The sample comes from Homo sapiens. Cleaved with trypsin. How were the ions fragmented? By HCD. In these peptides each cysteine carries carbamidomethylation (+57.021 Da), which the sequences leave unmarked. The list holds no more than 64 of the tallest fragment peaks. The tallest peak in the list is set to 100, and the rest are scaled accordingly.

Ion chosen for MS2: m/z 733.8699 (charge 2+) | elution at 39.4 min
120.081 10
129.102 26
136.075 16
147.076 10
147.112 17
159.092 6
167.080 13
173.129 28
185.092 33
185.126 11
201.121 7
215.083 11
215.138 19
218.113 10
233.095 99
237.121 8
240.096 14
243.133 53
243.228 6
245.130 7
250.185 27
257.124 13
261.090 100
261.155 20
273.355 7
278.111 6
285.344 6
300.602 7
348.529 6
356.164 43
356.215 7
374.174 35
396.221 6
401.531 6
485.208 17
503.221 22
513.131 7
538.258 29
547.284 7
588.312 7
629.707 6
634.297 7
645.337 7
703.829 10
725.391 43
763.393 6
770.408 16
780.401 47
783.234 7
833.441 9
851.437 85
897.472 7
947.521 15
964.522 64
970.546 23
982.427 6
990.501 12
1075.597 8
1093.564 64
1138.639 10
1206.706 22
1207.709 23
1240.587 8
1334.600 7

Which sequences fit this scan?
EMLELAK(+114.04)NYNK [very strong, 99%]

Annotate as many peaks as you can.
{"261.090": "b2", "233.095": "a2", "851.437": "y6", "964.522": "y7", "1093.564": "y8", "243.133": "internal-LE", "780.401": "y5", "356.164": "b3-18", "374.174": "b3", "538.258": "y4", "129.102": "y1-18", "503.221": "b4", "261.155": "y2", "215.138": "internal-LE-28", "147.112": "y1", "485.208": "b4-18", "136.075": "imm(Y)", "185.126": "internal-LA", "634.297": "internal-K(+114.04)NYN", "356.215": "internal-LEL", "547.284": "y8^2", "245.130": "internal-ML", "278.111": "internal-NY"}